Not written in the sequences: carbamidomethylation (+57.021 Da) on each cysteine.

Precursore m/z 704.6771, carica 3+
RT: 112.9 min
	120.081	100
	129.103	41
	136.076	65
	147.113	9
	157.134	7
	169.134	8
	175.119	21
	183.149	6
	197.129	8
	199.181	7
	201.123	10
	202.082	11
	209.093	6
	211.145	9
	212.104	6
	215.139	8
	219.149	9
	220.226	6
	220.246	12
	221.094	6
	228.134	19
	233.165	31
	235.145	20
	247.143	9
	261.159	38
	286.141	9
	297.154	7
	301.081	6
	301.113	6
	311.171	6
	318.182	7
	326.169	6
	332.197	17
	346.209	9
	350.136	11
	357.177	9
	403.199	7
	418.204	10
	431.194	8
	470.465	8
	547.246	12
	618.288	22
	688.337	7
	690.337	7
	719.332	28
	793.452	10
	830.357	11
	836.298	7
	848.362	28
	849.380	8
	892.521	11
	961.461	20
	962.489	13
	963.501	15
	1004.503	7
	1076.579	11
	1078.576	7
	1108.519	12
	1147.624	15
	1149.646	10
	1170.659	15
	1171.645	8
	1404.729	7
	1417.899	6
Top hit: EGYVQISNIFLETAENER
P(correct): 0.99
Other possibilities: -
Chemical formula: C92H142N24O33 | Intensity explained: 54% | Cleavages seen: 11 of 17 | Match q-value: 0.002 | Observed mass: 2111.009 Da | Order not shown by the fragments: E1-G2, V4-I6, S7-I9, N16-E17
Explained peaks: imm(F) = 120.081, imm(Y) = 136.076, int(IF) = 261.159, int(IF-CO) = 233.165, y7 = 848.362, y6 = 719.332, y5 = 618.288, y1 = 175.119, y8 = 961.461, int(VQ) = 228.134, y16(2+) = 963.501, y4 = 547.246, y9 = 1108.519, int(SN) = 202.082, b3 = 350.136, y7-H2O = 830.357, y3 = 418.204, int(IS) = 201.123, b4-H2O = 431.194, b6 = 690.337, b9 = 1004.503

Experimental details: The sample: organism: Clostridium kluyveri-dominated enrichment culture; material: cell pellet; medium: mineral medium. Proteins were digested with trypsin. Acquired on Q Exactive with HCD.